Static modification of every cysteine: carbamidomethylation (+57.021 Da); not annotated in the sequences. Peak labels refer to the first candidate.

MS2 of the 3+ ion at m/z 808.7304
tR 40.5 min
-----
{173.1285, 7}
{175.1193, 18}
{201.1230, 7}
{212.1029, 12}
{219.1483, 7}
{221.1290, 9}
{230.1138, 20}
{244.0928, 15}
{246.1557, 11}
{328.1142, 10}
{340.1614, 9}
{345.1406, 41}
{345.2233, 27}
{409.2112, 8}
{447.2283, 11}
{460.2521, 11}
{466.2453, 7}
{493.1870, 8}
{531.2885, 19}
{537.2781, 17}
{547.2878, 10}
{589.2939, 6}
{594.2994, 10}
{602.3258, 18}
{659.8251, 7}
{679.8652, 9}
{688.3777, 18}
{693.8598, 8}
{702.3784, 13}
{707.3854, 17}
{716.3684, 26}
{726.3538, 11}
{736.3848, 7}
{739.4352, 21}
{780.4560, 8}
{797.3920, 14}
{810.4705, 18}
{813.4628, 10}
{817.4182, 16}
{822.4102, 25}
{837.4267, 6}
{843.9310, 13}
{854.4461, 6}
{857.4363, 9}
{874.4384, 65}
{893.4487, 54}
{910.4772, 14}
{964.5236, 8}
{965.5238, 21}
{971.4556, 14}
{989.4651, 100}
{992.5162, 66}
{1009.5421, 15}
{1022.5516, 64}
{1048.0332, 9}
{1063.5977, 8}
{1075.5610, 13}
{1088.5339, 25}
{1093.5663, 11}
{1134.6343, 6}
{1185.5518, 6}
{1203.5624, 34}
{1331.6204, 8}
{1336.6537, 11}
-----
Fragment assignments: y1 175.1193, y2 246.1557, y3 345.2233, y4 460.2521, y5 531.2885, y6 602.3258, y7 716.3684, y8 817.4182, y8++ 409.2112, y9 874.4384, y10 989.4651, y11 1088.5339, y12 1203.5624, y13 1331.6204, b2 201.1230, b4 466.2453, b5 537.2781, b6 594.2994, b7 707.3854, b8 822.4102, b9 893.4487, b9++ 447.2283, b10 992.5162, b11 1093.5663, b11++ 547.2878, b13 1336.6537, y10-H2O 971.4556, y12-H2O 1185.5518, b11-H2O 1075.5610, b13-H2O++ 659.8251, a2 173.1285, a10 964.5236, internal TQ-H2O 212.1029, internal TQ 230.1138, internal QD 244.0928, internal TQD 345.1406
Putative peptide: SLQHAGIDAVTQDVDGTNAADVAR - 99%
Theoretical neutral mass: 2423.1677 Da
Matched intensity: 68%
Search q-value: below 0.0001
Taxon: Frankia alni
Precursor neutral mass: 2423.169 Da
Order not fixed by the main ion series: S1-L2, Q3-H4
Probably co-isolated: FVFRGETKPNQVPDAPPVDLAK (3+), giving y7 739.4352, y8 810.4705, b7 837.4267, b8 965.5238, y10 1022.5516

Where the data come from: The sample was prepared from Frankia alni ACN14a. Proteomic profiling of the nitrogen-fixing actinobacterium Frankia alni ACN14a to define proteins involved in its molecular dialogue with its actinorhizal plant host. Conditions of this sample: strain: ACN14a. The enzyme used for digestion was trypsin. Instrument used: Q Exactive.